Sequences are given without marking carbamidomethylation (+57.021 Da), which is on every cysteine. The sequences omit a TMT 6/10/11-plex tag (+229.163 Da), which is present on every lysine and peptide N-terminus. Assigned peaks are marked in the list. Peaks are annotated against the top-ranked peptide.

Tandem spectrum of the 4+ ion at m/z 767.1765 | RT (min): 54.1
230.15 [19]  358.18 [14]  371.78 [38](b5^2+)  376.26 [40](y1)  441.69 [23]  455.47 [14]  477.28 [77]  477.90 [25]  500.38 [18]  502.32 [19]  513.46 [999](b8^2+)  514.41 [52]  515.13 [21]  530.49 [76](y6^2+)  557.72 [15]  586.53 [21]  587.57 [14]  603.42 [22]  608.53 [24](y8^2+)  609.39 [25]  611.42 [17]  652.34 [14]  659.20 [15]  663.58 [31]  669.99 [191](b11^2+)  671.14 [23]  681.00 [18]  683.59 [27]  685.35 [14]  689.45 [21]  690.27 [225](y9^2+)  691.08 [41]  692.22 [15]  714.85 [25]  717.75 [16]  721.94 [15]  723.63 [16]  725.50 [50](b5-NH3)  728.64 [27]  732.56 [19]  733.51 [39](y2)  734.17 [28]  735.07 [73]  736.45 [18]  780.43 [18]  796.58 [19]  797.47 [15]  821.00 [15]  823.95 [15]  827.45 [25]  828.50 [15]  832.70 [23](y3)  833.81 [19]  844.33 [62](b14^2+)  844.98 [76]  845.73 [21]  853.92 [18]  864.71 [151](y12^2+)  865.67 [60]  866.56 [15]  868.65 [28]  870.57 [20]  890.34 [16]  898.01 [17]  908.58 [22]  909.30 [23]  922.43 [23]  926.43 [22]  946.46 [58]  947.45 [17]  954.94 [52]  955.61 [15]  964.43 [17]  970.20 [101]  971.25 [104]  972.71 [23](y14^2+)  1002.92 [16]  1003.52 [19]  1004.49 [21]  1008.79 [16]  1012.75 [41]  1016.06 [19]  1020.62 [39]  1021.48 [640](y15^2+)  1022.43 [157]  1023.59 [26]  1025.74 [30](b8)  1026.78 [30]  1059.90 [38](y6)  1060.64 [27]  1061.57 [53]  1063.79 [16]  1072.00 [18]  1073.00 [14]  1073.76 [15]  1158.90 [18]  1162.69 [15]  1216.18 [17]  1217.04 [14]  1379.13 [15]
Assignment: IGGERPADPTDSFDYGVGGIVKK 0.99
PTMs: only the fixed ones | Calculated monoisotopic mass: 3064.6802 Da | Precursor mass error: -1.1 ppm | Matched intensity: 53% | Cleavages seen: 10 of 22 | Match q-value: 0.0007 | Order not shown by the fragments: I1-R5, P6-D8, T10-D11, S12-D14, G16-V17, G18-I20

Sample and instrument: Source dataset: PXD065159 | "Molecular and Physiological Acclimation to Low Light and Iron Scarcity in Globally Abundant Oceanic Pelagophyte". The sample analysed here came from Pelagomonas calceolata. Experimental condition: strain: CCMP1756; material: cells; medium: Aquil synthetic seawater; mixed conditions: iron replete, deplete and resupply at high and low light, day and night, plus pooled reference; fraction: 3. Protein digestion was performed with trypsin. These are CID spectra acquired on LTQ Orbitrap Velos. Fragment masses are of low resolution, good to about 0.5 m/z.